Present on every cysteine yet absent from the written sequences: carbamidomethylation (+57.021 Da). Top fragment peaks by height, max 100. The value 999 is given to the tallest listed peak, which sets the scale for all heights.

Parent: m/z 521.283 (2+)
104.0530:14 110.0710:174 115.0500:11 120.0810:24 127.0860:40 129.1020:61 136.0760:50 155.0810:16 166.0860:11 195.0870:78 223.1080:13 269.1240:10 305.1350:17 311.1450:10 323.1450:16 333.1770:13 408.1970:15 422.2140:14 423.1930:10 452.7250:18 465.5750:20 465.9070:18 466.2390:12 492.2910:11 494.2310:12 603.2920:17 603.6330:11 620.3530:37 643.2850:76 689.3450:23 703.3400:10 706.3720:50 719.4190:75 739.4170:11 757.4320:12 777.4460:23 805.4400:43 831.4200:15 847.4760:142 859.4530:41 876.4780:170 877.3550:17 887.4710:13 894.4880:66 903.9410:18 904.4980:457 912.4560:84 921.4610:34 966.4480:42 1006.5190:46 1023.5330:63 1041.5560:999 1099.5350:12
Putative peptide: HGQVQRVAF, 0.99
Modified residues: none | Share of listed intensity explained: 73% | Bond coverage: 8 of 8 | From protein: Ribosome biogenesis protein BOP1 (BOP1, Q14137) | Neutral mass: 1040.551 Da | Stretches of unproven order: none
Matched peaks: imm. H at 110.0710, imm. F at 120.0810, y1 at 166.0860, b2 at 195.0870, b3-H2O at 305.1350, b3 at 323.1450, b4 at 422.2140, y4 at 492.2910, y5 at 620.3530, b6-NH3 at 689.3450, b6 at 706.3720, y6 at 719.4190, a7 at 777.4460, b7 at 805.4400, y7 at 847.4760, b8-NH3 at 859.4530, b8 at 876.4780, y8-NH3 at 887.4710, y8 at 904.4980, precursor at 1041.5560

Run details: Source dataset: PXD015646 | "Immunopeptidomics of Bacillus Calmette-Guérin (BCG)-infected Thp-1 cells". Recorded for this sample: organism: Homo sapiens infected with Mycobacterium bovis BCG; strain: THP-1; material: macrophage-like cells (PMA-differentiated); treatment: infection with BCG-GFP; extract: HLA class I-bound peptides (W6/32 immunoprecipitation); fraction: pooled even HPLC fractions. No protease was used to prepare these peptides. Instrument | Orbitrap Fusion Lumos.